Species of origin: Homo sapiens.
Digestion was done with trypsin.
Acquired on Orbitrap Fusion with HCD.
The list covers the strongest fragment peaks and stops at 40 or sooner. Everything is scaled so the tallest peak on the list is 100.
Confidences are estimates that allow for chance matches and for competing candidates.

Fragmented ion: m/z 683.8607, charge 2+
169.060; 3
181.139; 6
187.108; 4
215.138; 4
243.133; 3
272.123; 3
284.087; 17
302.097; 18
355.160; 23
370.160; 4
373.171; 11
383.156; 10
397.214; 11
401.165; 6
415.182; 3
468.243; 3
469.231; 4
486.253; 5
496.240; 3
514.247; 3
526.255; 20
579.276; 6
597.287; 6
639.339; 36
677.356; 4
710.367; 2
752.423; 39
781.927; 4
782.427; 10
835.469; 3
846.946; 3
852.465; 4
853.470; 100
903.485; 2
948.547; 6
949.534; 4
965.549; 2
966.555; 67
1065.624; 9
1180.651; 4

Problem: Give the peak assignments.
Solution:
- y1 +R(+6), 181.139
- y3 +SE, 397.214
- y4 +E, 526.255
- y5 +L, 639.339
- y6 +L, 752.423
- y7 +T, 853.470
- y8 +L, 966.555
- y9 +V, 1065.624
- y10 +D, 1180.651
- b3 +EGD, 302.097
- b4 +V, 401.165
- b5 +L, 514.247
- y8-H2O, 948.547
- y8-NH3, 949.534
- b2-H2O, 169.060
- b3-H2O, 284.087
- b4-H2O, 383.156
- b5-H2O, 496.240
- b6-H2O, 597.287
- b7-H2O, 710.367
- a4, 373.171
- a5, 486.253
- internal LT, 215.138
- internal LE, 243.133
- internal GDV, 272.123

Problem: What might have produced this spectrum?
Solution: EGDVLTLLESER(+6)
Est. probability: 0.99
Close rivals: none in contention

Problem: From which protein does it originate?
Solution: Small ribosomal subunit protein eS28 (RPS28, P62857), residues 52 to 63.